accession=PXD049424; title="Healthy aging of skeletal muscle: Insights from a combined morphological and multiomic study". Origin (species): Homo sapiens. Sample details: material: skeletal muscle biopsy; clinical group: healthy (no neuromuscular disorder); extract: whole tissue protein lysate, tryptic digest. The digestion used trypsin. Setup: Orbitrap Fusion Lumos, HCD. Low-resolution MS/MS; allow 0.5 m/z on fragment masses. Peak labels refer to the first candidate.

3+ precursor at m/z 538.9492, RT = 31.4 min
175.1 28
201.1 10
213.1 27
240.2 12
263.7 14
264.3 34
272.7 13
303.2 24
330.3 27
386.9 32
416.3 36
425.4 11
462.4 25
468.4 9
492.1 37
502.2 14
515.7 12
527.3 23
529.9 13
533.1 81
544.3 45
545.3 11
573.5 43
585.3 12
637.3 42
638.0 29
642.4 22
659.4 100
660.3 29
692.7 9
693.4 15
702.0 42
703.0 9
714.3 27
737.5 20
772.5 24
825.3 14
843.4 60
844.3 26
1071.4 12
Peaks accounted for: 175.1: y1 | 303.2: y2 | 416.3: y3 | 544.3: y4 | 272.7: y4++ | 659.4: y5 | 330.3: y5++ | 772.5: y6 | 386.9: y6++ | 515.7: y8++ | 573.5: y9++ | 637.3: y10++ | 425.4: y10+++ | 702.0: y11++ | 468.4: y11+++ | 737.5: y12++ | 492.1: y12+++ | 213.1: b2 | 585.3: b5 | 714.3: b6 | 843.4: b7 | 1071.4: b9 | 642.4: y5-NH3 | 825.3: b7-H2O | 527.3: y4-NH3 or b9-H2O++ | 533.1: p-H2O+++ | 545.3: y4 isotope | 660.3: y5 isotope | 844.3: b7 isotope
First choice: (+27.99)-IAEKDEEIDQLKR
Estimated probability: 0.45
Competing matches: (+27.99)-IAEKDEELDQLKR - 0.45
The I/L forms fit the peaks equally well.
Neutral mass: 1613.826 Da